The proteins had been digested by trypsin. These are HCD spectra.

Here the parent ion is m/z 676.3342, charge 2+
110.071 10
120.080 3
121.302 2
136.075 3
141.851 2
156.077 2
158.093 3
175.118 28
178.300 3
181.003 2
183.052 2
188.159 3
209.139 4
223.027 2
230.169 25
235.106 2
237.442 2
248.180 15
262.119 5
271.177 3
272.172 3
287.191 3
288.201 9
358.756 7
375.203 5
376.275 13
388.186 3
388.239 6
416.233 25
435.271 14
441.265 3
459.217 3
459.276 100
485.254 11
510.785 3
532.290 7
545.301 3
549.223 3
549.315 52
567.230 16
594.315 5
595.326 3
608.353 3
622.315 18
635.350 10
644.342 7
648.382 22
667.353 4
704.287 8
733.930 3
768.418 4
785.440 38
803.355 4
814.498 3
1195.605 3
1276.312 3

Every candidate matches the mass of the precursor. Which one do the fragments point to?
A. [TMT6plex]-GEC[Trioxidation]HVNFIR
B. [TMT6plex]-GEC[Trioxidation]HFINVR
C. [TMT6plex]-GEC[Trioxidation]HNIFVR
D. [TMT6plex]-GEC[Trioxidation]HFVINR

Selected: A, [TMT6plex]-GEC[Trioxidation]HVNFIR.

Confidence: 90%
What each peak is: 110.071 -> imm(H), 120.080 -> imm(F), 158.093 -> y1-NH3+, 175.118 -> y1+, 230.169 -> tag ion, 262.119 -> int(NF), 271.177 -> y2-NH3+, 287.191 -> b1+, 288.201 -> y2+, 375.203 -> int(NFI), 388.239 -> a2+, 416.233 -> b2+, 435.271 -> y3+, 532.290 -> y4-NH3+, 549.315 -> y4+, 567.230 -> b3+, 648.382 -> y5+, 704.287 -> b4+, 768.418 -> y6-NH3+, 785.440 -> y6+, 803.355 -> b5+